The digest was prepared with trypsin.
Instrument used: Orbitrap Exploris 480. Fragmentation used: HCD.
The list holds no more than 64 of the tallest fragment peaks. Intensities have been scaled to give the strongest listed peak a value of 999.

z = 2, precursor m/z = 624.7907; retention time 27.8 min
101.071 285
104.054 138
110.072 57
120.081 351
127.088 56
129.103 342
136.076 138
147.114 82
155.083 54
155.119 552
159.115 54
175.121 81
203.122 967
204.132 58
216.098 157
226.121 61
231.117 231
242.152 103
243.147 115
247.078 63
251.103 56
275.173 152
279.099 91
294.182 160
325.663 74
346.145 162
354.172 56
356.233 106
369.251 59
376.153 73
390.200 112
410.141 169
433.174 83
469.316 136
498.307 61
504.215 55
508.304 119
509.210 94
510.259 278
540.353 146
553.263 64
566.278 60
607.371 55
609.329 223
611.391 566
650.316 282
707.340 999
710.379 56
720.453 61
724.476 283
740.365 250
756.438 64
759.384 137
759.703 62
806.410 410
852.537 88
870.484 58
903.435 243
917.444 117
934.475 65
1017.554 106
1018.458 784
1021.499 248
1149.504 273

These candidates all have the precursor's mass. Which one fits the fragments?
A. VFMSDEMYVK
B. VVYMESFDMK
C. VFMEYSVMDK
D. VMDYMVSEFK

Answer: D (VMDYMVSEFK).

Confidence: confident, 99%
Fragment assignments:
m/z 147.114: y1
m/z 294.182: y2
m/z 510.259: y4
m/z 609.329: y5
m/z 740.365: y6
m/z 903.435: y7
m/z 1018.458: y8
m/z 1149.504: y9
m/z 231.117: b2
m/z 346.145: b3
m/z 509.210: b4
m/z 129.103: y1-H2O
m/z 203.122: a2
m/z 410.141: int. MDY
m/z 104.054: imm(M)
m/z 120.081: imm(F)
m/z 136.076: imm(Y)
Probably co-isolated: NKLLAALQSQVGPYDAGK, charge 3, m/z 625.02; its peaks: b2 243.147, y3 275.173, b3 356.233, y4 390.200, b4 469.316, b5 540.353, y5 553.263, b6 611.391, y6 650.316, y7 707.340, b7 724.476, y8 806.410, b8 852.537, y9 934.475, y10 1021.499